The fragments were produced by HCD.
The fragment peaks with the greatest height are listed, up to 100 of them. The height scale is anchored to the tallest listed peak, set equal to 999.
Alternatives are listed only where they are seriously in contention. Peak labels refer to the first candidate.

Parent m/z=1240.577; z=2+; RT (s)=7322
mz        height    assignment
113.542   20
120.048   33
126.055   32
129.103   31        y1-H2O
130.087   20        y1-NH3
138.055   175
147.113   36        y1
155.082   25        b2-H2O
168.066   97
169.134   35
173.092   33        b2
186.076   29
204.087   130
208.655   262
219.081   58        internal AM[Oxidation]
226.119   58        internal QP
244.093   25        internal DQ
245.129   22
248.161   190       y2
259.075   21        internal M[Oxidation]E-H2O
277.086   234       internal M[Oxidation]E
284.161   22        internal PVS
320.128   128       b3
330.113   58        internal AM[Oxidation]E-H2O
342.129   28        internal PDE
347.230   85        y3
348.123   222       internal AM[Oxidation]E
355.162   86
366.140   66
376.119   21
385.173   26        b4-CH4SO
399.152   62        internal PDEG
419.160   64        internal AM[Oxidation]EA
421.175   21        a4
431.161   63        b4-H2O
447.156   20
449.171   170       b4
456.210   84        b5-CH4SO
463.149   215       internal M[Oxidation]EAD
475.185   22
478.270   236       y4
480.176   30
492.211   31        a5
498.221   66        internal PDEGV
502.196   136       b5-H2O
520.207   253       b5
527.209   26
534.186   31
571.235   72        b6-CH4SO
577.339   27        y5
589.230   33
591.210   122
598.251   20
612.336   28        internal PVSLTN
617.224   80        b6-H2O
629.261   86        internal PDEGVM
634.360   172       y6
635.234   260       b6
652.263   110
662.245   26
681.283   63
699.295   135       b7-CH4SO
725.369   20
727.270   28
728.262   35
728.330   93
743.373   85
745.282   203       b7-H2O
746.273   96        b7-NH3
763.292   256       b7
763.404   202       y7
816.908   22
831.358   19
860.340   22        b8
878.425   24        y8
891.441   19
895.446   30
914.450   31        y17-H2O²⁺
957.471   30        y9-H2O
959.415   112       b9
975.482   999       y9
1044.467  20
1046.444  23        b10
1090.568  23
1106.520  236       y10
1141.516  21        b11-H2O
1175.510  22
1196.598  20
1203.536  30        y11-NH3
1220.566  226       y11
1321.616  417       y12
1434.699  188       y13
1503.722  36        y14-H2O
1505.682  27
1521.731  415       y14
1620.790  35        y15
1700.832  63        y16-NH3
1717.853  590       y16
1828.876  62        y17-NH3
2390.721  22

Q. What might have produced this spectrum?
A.
1. TAM[Oxidation]EADQPVSLTNMPDEGVMVTK, very high, 99%

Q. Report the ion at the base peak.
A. At m/z 975.482: y9, corresponding to the last 9 residues (PDEGVMVTK), charge 1+.